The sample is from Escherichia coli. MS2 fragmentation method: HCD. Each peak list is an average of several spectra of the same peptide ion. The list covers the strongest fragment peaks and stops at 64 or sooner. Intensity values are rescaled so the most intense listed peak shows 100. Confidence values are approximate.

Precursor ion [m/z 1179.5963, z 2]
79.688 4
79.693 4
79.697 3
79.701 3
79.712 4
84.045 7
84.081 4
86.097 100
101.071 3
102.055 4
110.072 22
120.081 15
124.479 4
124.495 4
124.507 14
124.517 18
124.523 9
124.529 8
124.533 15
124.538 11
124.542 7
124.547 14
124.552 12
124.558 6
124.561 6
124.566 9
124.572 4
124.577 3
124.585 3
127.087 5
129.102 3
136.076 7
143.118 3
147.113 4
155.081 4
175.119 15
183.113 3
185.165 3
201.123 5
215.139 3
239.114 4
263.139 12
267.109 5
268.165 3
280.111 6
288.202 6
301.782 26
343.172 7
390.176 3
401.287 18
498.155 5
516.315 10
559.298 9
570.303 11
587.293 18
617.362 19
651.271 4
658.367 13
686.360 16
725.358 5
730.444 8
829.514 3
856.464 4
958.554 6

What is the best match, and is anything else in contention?
GERPFVLGPTH(+79.97)EEVITDLIR - firm, 99%

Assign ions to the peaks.
86.097 is imm. L/I, 110.072 is imm. H, 617.362 is y5, 401.287 is y3, 587.293 is b5, 686.360 is b6, 120.081 is imm. F, 175.119 is y1, 658.367 is a6, 516.315 is y4, 559.298 is a5, 730.444 is y6, 343.172 is b3, 84.045 is imm. E-H2O, 288.202 is y2, 958.554 is y8, 127.087 is internal GP-CO, 102.055 is imm. E, 856.464 is b8, 155.081 is internal GP, 215.139 is internal IT, 268.165 is internal LGP, 829.514 is y7

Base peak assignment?
What appears at m/z 86.097 is imm. L/I, namely the immonium ion of leucine or isoleucine.

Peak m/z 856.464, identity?
m/z 856.464 is identified as b8, representing the first 8 residues (GERPFVLG), charge 1+.

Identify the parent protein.
Proline--tRNA ligase (proS, P16659), residues 100 to 119.

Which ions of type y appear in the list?
y1, y2, y3, y4, y5, y6, y7 and y8.